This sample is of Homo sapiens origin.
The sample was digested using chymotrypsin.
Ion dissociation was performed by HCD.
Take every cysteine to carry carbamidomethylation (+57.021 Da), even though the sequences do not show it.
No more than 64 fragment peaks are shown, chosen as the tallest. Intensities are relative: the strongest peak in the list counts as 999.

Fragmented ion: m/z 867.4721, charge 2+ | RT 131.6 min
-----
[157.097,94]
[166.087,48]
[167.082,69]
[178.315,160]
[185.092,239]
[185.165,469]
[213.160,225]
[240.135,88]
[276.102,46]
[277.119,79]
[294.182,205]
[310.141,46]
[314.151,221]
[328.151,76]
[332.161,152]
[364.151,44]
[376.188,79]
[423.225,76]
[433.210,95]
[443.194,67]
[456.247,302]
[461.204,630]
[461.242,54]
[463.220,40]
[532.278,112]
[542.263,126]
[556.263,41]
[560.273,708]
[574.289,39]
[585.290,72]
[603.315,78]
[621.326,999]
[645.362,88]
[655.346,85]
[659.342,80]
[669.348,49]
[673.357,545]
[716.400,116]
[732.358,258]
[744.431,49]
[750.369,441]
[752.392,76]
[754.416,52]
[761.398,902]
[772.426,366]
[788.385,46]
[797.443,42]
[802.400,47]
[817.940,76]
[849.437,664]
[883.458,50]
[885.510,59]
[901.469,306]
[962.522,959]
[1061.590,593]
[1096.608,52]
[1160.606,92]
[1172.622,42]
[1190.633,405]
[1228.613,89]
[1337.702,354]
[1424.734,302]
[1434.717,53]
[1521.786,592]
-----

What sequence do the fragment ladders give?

The uncharged mass of the precursor at m/z 867.4721 (2+) is 1732.930 Da.

Stepping through the y ions from the C-terminus, beginning from water plus a proton (19.018):
y1 166.087: +147.069 = F
y2 294.182: +128.095 = K
y3 423.225: +129.043 = E
y5 621.326: +198.101 = possibly P + T
y6 750.369: +129.043 = E
y7 849.437: +99.068 = V
y8 962.522: +113.085 = L/I
y9 1061.590: +99.068 = V
y10 1190.633: +129.043 = E
y11 1337.702: +147.069 = F
y12 1424.734: +87.032 = S
y13 1521.786: +97.052 = P
Difference between MH+ and the last y ion: 212.15 = possibly L/I + V

b series, N-terminal residue first, counted from a proton (1.007):
b2 213.160: +212.153 = possibly L/I + V
b(n) 673.357: +460.197 = unidentified residues
b(n) 772.426: +99.069 = V
b(n) 885.510: +113.084 = L/I

Partial sequence: [212.153]PSFEVLVE[198.101]EKF. L is written for L/I.

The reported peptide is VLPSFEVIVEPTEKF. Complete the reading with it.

212.153 Da is VL, whose residues add up to 212.152.
198.101 Da is PT, whose residues add up to 198.100.
Total: 1732.929 Da calculated, 1732.930 Da from the precursor.

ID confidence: 0.99
Peak labels:
mz,ion
166.087,y_1 +F
294.182,y_2 +K
423.225,y_3 +E
621.326,y_5 +PT
750.369,y_6 +E
849.437,y_7 +V
962.522,y_8 +I
1061.590,y_9 +V
1190.633,y_10 +E
1337.702,y_11 +F
1424.734,y_12 +S
1521.786,y_13 +P
761.398,y_13++
817.940,y_14++ +L
213.160,b_2 +VL
673.357,b_6
772.426,b_7 +V
885.510,b_8 +I
603.315,y_5-H2O
732.358,y_6-H2O
1172.622,y_10-H2O
752.392,y_13-H2O++
655.346,b_6-H2O
754.416,b_7-H2O
185.165,a_2
645.362,a_6
744.431,a_7
157.097,int. PS-CO
167.082,int. PS-H2O
185.092,int. PS
277.119,int. FE
310.141,int. EPT-H2O
314.151,int. PSF-H2O
328.151,int. EPT
332.161,int. PSF
364.151,int. SFE
376.188,int. FEV
456.247,int. PTEK
461.204,int. PSFE
463.220,int. SFEV
560.273,int. PSFEV